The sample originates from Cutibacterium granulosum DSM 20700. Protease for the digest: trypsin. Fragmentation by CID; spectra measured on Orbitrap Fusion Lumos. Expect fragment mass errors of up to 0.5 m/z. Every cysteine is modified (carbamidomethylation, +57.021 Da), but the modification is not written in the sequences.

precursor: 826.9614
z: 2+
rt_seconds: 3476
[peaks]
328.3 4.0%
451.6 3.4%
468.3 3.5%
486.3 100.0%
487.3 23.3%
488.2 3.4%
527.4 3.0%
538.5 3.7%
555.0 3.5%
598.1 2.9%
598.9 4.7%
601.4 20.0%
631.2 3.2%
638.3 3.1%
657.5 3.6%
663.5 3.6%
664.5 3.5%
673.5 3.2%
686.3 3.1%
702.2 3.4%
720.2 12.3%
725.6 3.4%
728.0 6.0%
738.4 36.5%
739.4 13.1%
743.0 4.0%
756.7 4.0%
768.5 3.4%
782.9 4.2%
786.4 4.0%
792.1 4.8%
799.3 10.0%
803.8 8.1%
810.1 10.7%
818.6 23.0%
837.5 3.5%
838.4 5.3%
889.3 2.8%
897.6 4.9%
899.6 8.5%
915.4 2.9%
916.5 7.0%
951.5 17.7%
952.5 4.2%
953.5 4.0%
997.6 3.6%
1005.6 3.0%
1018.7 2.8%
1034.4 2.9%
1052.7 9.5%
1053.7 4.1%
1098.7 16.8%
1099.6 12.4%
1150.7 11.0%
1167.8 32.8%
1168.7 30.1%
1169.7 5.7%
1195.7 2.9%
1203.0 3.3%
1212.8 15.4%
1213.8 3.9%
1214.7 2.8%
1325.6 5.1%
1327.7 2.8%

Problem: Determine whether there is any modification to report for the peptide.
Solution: No, there is none to report.

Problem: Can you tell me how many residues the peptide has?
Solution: A total of 14 residues.

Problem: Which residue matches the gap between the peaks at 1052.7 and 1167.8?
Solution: A difference of 115.1 is observed; it matches aspartate (D), residue mass 115.0.

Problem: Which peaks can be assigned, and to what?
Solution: 328.3 [b3], 468.3 [y4-18], 486.3 [y4], 487.3 [y4 13C], 527.4 [a5], 538.5 [b5-17], 601.4 [y5], 663.5 [y11^2+], 720.2 [y12^2+], 738.4 [y6], 739.4 [y6 13C], 837.5 [y7], 897.6 [b8-18], 915.4 [b8], 951.5 [y8], 952.5 [y8 13C], 1052.7 [b9], 1053.7 [b9 13C], 1098.7 [y9], 1099.6 [y9 13C], 1150.7 [b10-17], 1167.8 [b10], 1168.7 [b10 13C], 1195.7 [y10-17], 1212.8 [y10], 1213.8 [y10 13C]

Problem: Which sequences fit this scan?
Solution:
1) TLILNFNVHDPITR, 99%

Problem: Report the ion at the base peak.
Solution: Peak at m/z 486.3, assigned y4: the last 4 residues (PITR), charge 1+.

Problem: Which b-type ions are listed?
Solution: b3, b8, b9 and b10.

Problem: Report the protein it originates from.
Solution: Glutamine synthetase (H641_07422, U1F9V5), residues 87 to 100.

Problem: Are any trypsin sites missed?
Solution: No site was missed.